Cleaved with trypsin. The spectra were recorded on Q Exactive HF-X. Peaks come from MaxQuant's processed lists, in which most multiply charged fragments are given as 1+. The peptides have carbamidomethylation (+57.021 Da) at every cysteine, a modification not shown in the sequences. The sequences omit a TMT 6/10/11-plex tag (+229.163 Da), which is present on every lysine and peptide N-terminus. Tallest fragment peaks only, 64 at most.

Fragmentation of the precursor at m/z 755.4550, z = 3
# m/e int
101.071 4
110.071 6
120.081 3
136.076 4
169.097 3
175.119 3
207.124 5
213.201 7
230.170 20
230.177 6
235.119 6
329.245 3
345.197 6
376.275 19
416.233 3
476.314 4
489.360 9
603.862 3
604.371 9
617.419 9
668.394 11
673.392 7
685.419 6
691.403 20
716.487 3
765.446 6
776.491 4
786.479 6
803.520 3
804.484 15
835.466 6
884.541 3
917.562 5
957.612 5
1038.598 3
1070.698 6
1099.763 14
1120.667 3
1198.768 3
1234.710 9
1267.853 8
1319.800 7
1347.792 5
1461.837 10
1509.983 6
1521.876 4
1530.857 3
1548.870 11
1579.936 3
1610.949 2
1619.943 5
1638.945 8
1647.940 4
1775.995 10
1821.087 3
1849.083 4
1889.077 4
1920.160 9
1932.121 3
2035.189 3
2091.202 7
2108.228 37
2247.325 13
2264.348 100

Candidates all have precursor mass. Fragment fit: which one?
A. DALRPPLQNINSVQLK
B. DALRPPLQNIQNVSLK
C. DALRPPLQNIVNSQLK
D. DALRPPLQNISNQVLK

Candidate A, DALRPPLQNINSVQLK. Match counts for b and y ions: 19 for A, 13 for B, 15 for C and 15 for D.

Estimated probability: 99%
Ions assigned: 2264.348 (prec), 230.170 (whole tag), 376.275 (y1), 1548.870 (b12), 668.394 (b4-NH3), 1461.837 (b11), 1775.995 (b14), 617.419 (y3), 1234.710 (b9), 489.360 (y2), 1920.160 (y15), 1319.800 (a10), 345.197 (b1), 685.419 (b4), 765.446 (b5-NH3), 1347.792 (b10), 1619.943 (a13), 917.562 (y6), 1647.940 (b13), 101.071 (Q immonium), 1889.077 (b15), 716.487 (y4), 1579.936 (y12), 1120.667 (b8), 416.233 (b2), 1530.857 (b12-H2O), 803.520 (y5)